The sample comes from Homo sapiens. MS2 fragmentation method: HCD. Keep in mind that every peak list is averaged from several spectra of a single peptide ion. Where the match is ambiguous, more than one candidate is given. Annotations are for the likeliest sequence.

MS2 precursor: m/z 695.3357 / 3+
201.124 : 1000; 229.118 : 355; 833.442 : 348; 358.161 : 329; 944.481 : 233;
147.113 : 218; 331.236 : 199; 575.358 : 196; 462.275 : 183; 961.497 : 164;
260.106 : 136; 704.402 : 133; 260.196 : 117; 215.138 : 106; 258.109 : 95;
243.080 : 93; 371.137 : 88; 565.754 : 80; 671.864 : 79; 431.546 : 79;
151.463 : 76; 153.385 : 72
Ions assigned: {"a2": 201.124, "b2": 229.118, "y7": 833.442, "b3": 358.161, "y8-NH3": 944.481, "y1": 147.113, "y3": 331.236, "y5": 575.358, "y4": 462.275, "y8": 961.497, "internal MQ": 260.106, "y6": 704.402, "y2": 260.196, "internal TL": 215.138, "internal QE": 258.109}
Proposed sequence: DLEMQYETLQEELMALK
ID confidence: almost certain, 99%
Backbone bonds with an ion: 10 of 16
Protein match: Keratin, type I cytoskeletal 9 (KRT9, P35527)
Residues: 273-289
Organism: Homo sapiens
Order not fixed by the main ion series: D1-L2, M4-L9